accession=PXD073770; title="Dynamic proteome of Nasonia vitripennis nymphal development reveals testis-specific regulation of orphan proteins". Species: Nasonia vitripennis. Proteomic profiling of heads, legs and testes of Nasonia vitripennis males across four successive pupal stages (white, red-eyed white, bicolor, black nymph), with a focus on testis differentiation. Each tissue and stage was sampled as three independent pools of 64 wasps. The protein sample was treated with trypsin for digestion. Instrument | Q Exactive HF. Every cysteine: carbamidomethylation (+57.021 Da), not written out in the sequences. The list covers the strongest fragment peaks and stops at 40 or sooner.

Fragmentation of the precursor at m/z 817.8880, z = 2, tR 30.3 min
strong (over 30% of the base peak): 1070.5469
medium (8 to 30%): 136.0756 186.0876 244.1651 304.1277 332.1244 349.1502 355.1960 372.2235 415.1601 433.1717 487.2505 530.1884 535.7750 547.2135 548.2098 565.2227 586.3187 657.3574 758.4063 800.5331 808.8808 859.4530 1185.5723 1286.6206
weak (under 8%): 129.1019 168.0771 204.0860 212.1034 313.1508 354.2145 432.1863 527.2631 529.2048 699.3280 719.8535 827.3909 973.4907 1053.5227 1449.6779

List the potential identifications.
QGYTDPNTTAVDQPK
Assignment confidence: firm, 99%

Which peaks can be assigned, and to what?
y10 (1070.5469), Imm-Y (136.0756), b5-H2O (547.2135), y2 (244.1651), b3 (349.1502), y12 (1286.6206), y11 (1185.5723), precursor-H2O++ (808.8808), y4 (487.2505), y6 (657.3574), b2 (186.0876), b3-NH3 (332.1244), y10++ (535.7750), y7 (758.4063), y8 (859.4530), y5 (586.3187), b4-NH3 (433.1717), y3-NH3 (355.1960), b5 (565.2227), y3 (372.2235), y9 (973.4907), y10-NH3 (1053.5227), int. PN (212.1034), b2-H2O (168.0771), y3-H2O (354.2145), int. PNT (313.1508), y10-NH3++ (527.2631), y1-H2O (129.1019), b4-H2O (432.1863), y13 (1449.6779)

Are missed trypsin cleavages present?
Count: 0.

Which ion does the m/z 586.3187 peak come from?
The peak at m/z 586.3187 comes from y5, that is, the last 5 residues (VDQPK), charge 1+.